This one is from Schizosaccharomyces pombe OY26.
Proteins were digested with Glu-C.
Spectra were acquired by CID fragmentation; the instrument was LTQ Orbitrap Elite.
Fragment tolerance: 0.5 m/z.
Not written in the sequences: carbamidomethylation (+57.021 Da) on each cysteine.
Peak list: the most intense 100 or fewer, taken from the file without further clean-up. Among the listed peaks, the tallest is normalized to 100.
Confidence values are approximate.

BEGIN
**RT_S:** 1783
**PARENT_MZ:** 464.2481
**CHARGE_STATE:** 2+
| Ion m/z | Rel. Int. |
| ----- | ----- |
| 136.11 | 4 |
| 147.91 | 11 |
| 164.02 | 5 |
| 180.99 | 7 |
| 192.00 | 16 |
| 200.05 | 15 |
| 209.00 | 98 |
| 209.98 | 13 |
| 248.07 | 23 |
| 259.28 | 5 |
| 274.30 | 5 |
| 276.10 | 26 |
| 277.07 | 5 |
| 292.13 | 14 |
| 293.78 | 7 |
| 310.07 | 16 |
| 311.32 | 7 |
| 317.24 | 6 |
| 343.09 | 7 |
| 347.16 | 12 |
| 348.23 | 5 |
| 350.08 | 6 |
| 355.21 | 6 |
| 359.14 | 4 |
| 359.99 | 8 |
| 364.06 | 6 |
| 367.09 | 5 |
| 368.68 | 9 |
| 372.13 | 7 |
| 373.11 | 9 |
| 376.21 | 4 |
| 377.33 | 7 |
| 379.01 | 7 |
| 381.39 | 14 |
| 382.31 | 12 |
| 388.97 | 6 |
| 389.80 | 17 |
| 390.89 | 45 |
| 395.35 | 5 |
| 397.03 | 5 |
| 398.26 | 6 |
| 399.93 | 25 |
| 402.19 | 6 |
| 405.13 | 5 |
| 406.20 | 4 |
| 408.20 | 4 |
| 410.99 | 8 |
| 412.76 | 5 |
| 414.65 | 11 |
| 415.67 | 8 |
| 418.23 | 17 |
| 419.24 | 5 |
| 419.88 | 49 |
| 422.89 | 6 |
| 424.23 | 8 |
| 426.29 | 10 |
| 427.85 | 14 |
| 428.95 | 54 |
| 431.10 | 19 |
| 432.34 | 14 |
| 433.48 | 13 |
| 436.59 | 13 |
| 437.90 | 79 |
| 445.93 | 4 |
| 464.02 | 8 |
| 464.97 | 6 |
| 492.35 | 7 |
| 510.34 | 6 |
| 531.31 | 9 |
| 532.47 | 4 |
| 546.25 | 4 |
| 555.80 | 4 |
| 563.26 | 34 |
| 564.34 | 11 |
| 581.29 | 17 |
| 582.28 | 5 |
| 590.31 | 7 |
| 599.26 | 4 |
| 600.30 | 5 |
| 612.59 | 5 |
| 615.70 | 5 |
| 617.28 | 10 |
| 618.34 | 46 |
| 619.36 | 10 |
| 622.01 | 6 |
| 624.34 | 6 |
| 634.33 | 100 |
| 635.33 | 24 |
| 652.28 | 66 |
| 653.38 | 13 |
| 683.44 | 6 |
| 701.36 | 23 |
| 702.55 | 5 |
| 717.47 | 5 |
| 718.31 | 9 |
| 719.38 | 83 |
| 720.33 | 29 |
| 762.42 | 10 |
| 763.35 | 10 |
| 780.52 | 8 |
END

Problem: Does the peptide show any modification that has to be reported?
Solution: The answer is no.

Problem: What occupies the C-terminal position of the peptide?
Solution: Glutamate (E)

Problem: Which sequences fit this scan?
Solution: AHTSLAAKE
Estimated confidence: confident
Could also be: none found

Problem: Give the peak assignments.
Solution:
ion	m/z
b7-H2O	634.33
b2	209.00
y7	719.38
b7	652.28
y8 2+	428.95
y6	618.34
b8 2+	390.89
b6-H2O	563.26
y7 isotope	720.33
y2	276.10
b7-H2O isotope	635.33
y7-H2O	701.36
y4	418.23
b6	581.29
b3	310.07
b3-H2O	292.13
b7 isotope	653.38
y3	347.16
b6-H2O isotope	564.34
y1	147.91
b8-H2O	762.42
y6 isotope	619.36
y5	531.31
b8	780.52
a2	180.99
b5	510.34
a7	624.34
y7-H2O isotope	702.55
y6-H2O	600.30
y4 isotope	419.24
b6 isotope	582.28

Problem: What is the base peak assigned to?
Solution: It is b7-H2O at m/z 634.33: the first 7 residues (AHTSLAA), charge 1+ after loss of water.